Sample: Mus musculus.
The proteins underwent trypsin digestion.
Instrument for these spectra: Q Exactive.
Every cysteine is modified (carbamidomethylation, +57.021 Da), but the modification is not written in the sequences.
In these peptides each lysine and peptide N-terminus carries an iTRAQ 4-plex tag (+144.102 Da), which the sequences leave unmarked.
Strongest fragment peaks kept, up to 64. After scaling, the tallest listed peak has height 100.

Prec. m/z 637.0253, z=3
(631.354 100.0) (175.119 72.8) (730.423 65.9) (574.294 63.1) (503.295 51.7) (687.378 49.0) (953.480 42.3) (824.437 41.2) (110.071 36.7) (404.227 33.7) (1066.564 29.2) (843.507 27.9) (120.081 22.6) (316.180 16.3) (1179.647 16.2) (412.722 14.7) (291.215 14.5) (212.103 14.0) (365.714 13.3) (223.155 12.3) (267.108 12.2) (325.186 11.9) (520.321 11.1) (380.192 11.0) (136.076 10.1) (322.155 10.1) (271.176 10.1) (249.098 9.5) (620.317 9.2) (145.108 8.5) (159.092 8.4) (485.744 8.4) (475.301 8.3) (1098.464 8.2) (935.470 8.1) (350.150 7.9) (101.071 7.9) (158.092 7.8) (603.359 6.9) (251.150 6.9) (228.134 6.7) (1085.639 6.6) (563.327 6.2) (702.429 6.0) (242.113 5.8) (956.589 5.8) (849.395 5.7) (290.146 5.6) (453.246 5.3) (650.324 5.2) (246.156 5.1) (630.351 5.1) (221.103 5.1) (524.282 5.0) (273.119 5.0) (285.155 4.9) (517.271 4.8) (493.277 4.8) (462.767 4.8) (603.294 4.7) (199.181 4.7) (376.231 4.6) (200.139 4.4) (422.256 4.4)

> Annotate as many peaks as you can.
175.119 y1 +R
290.146 y2 +D
517.271 y4 +NL
574.294 y5 +G
687.378 y6 +I
824.437 y7 +H
412.722 y7^2+
953.480 y8 +E
1066.564 y9 +I
1179.647 y10 +L
246.156 b1 +T
404.227 b3 +SA
503.295 b4 +V
631.354 b5 +Q
730.423 b6 +V
843.507 b7 +L
956.589 b8 +I
1085.639 b9 +E
158.092 y1-NH3
273.119 y2-NH3
935.470 y8-H2O
376.231 a3
475.301 a4
603.359 a5
702.429 a6
200.139 internal VQ-CO
223.155 internal HI-CO
228.134 internal VQ
249.098 internal EH-H2O
251.150 internal HI
267.108 internal EH
285.155 internal IGN
380.192 internal IEH
493.277 internal LIEH
101.071 Q immonium
110.071 H immonium
145.108 whole tag

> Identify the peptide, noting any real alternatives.
TSAVQVLIEHIGNLDR
ID confidence: very strong

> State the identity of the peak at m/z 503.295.
The signal at m/z 503.295 corresponds to b4, namely the first 4 residues (TSAV), charge 1+.

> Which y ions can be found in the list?
y1, y2, y4, y5, y6, y7, y8, y9 and y10.

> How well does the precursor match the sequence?
Theoretical m/z = 637.0256, thus error = -0.5 ppm.